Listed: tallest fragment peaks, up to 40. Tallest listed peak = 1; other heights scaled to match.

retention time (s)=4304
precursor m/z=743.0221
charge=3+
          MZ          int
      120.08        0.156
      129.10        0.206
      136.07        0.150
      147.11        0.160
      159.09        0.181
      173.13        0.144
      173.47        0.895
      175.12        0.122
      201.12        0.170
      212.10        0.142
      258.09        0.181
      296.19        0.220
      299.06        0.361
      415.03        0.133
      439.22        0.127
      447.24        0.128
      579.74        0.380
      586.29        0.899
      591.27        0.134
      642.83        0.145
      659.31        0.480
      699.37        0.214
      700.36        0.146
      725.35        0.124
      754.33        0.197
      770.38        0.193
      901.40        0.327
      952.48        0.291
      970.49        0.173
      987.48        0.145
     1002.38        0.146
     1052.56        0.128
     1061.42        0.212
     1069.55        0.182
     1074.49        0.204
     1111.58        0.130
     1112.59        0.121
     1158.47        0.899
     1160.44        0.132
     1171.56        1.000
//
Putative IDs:
#1 KPVADC(cam)VISVPC(cam)FYTDAER: 90%
Modifications: carbamidomethylation on C6 and carbamidomethylation on C12
Precursor mass error: -0.2 ppm
Taxon: Labeo rohita
Precursor neutral mass: 2226.044 Da
Ion assignments: 120.08: imm(F), 136.07: imm(Y), 175.12: y1, 579.74: y9^2, 591.27: y5, 754.33: y6, 770.38: b7, 901.40: y7, 952.48: b9-H2O, 970.49: b9, 1061.42: y8, 1069.55: b10, 1158.47: y9

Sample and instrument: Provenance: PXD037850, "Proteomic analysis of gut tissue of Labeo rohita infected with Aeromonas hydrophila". Source species: Labeo rohita. Sample conditions: material: intestine tissue; treatment: vehicle (PBS injection); time: 48 hours post infection. Proteins were subjected to digestion with trypsin. Setup: Orbitrap Fusion, HCD.